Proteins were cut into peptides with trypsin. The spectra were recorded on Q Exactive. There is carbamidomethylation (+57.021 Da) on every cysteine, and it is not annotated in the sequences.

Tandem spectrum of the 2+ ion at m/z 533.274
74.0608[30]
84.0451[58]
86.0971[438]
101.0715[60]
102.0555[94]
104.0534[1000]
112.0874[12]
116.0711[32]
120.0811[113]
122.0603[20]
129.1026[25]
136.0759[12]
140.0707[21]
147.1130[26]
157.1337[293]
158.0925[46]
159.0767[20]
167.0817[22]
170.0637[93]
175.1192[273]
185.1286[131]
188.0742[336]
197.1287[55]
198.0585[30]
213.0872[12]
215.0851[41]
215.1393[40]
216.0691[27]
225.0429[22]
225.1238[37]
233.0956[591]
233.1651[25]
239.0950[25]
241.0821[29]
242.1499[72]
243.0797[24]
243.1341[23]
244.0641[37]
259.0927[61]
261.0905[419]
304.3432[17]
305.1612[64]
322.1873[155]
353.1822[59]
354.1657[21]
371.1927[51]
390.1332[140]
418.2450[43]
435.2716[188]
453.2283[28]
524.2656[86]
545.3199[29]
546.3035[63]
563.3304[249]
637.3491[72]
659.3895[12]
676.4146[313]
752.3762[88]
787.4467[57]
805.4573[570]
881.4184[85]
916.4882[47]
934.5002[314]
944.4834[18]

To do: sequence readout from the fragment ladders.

For precursor m/z 533.274 and charge 2+: neutral mass 1064.533 Da.

For the y series, read from the C-terminus and start from water plus a proton (19.018):
y1 175.1192: +156.1014 = R
y2 322.1873: +147.0681 = F
y3 435.2716: +113.0843 = L/I
y4 563.3304: +128.0588 = Q
y5 676.4146: +113.0842 = L/I
y6 805.4573: +129.0427 = E
y7 934.5002: +129.0429 = E
How far from the last y ion to MH+? 131.04 = M

b-ion series, N-terminus onward, starting at 1.007 (a proton):
b2 261.0905: +260.0832 = a gap that may be E + M (this step gives no order)
b3 390.1332: +129.0427 = E

Match: MEELQLFR, calculated mass 1064.532 Da. The masses do not tell L from I, so that choice is not read from the ladders.

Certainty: 99%
What each peak is:
  84.0451 imm. E-H2O
  86.0971 imm. L/I
  101.0715 imm. Q
  102.0555 imm. E
  104.0534 imm. M
  112.0874 imm. R-NH3
  120.0811 imm. F
  158.0925 y1-NH3
  175.1192 y1
  215.1393 internal EL-CO
  225.1238 internal EL-H2O
  233.0956 a2
  241.0821 internal EE-H2O
  242.1499 internal LQ
  243.0797 b2-H2O
  243.1341 internal EL
  259.0927 internal EE
  261.0905 b2
  305.1612 y2-NH3
  322.1873 y2
  353.1822 internal ELQ-H2O
  371.1927 internal ELQ
  390.1332 b3
  418.2450 y3-NH3
  435.2716 y3
  524.2656 parent-H2O^2
  545.3199 y4-H2O
  546.3035 y4-NH3
  563.3304 y4
  659.3895 y5-NH3
  676.4146 y5
  787.4467 y6-H2O
  805.4573 y6
  916.4882 y7-H2O
  934.5002 y7